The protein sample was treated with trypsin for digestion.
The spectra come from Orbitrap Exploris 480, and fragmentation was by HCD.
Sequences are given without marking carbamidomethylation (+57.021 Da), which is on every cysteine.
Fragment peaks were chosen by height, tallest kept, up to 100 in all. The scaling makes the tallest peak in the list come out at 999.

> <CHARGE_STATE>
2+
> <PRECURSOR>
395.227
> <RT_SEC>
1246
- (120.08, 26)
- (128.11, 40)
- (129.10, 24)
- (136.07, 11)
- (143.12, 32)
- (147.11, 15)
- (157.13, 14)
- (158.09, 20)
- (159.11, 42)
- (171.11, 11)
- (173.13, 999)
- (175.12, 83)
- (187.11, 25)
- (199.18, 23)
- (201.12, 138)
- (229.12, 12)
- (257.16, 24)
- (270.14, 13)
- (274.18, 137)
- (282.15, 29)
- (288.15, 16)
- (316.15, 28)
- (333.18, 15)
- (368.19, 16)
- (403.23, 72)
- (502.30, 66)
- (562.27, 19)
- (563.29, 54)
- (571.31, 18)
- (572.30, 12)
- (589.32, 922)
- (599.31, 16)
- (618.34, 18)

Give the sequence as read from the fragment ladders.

The precursor is at m/z 395.227, its charge is 2+, and its neutral mass is 788.439 Da.

The y ladder begins at 19.018 (water plus a proton) and is read from the C-terminus:
y1 175.12: +156.10 = R
y2 274.18: +99.06 = V
y3 403.23: +129.05 = E
y4 502.30: +99.07 = V
y5 589.32: +87.02 = S
Last y -> MH+ (whole peptide): 200.13 = tentatively L/I + S, or T + V, order unknown

Series: b; read from: N-terminus; start: a proton (1.007):
b2 201.12: +200.11 = tentatively L/I + S, or T + V, order unknown
b3 288.15: +87.03 = S

Together the steps give <gap 200.11>SVEVR, with each open stretch written as its mass.

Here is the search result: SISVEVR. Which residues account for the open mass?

- SI: calculated 200.116, observed 200.11
The whole peptide comes to 788.439 Da, against 788.439 measured.

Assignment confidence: very high, 98%
Peak labels:
| m/z | ion |
|---|---|
| 158.09 | y1-NH3 |
| 159.11 | internal-SV-CO |
| 173.13 | a2 |
| 175.12 | y1 |
| 187.11 | internal-SV |
| 201.12 | b2 |
| 229.12 | internal-VE |
| 257.16 | y2-NH3 |
| 270.14 | b3-H2O |
| 274.18 | y2 |
| 288.15 | b3 |
| 316.15 | internal-SVE |
| 403.23 | y3 |
| 502.30 | y4 |
| 571.31 | y5-H2O |
| 572.30 | y5-NH3 |
| 589.32 | y5 |